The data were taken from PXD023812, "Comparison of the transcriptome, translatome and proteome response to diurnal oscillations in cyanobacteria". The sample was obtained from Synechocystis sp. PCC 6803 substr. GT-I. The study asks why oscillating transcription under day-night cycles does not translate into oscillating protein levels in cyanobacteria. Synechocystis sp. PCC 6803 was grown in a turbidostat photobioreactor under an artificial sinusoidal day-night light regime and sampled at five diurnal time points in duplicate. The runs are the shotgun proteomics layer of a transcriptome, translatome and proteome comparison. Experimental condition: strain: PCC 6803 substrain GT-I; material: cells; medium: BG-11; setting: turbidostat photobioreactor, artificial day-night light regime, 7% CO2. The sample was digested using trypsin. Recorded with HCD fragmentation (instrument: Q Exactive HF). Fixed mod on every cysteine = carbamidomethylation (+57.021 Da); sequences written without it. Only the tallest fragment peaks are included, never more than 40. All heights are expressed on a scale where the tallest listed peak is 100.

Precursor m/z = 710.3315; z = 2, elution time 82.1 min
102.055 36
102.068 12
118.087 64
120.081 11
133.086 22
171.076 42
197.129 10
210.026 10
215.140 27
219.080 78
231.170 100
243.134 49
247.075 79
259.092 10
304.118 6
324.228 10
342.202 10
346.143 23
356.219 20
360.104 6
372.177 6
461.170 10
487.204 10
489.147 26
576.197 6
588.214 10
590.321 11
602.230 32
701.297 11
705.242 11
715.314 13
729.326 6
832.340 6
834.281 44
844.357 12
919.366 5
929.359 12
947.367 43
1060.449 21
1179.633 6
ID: DMVDDEELLELV, probability 0.99
Mass error: -0.2 ppm | Cleavages seen: 10 of 11 | Source protein: Elongation factor Tu (tuf, P74227) | Residues: 139-150 | Neutral mass: 1418.648 Da
Peak labels: 102.06 -> immonium E, 118.09 -> y1+, 215.14 -> int(EL-CO), 219.08 -> a2+, 231.17 -> y2+, 243.13 -> int(EL), 247.08 -> b2+, 259.09 -> int(EE), 342.20 -> y3-H2O+, 346.14 -> b3+, 356.22 -> int(ELL), 360.10 -> int(DDE), 372.18 -> int(EEL), 461.17 -> b4+, 487.20 -> int(DEEL), 489.15 -> int(DDEE), 576.20 -> b5+, 705.24 -> b6+, 834.28 -> b7+, 919.37 -> a8+, 929.36 -> b8-H2O+, 947.37 -> b8+, 1060.45 -> b9+